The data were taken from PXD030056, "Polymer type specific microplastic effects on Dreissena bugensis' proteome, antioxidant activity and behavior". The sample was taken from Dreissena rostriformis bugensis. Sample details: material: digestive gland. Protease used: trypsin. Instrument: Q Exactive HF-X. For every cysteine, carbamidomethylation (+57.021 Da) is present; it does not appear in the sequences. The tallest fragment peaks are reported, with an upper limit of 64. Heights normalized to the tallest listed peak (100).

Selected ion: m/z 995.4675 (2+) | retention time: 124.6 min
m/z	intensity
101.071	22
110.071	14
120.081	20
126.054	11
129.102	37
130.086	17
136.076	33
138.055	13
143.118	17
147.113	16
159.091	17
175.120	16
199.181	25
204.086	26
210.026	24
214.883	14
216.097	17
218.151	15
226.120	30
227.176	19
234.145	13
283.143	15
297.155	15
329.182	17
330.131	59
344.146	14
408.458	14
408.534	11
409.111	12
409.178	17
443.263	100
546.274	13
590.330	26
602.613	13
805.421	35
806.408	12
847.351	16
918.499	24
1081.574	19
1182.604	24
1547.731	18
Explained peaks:
y4 443.263
b3 330.131
y1-H2O 129.102
y7 805.421
imm Y 136.076
int(PQ) 226.120
y5 590.330
y8 918.499
y10 1182.604
imm Q 101.071
imm F 120.081
y9 1081.574
y13 1547.731
y3-NH3 329.182
int(SQ) 216.097
y1-NH3 130.086
y1 147.113
int(PQA) 297.155
y2 218.151
int(DDL) 344.146
Assignment: VDDLSMM(ox)TYLSQFPQAK (0.60); VDDLSM(ox)MTYLSQFPQAK (0.35)
The site of the modification is ambiguous.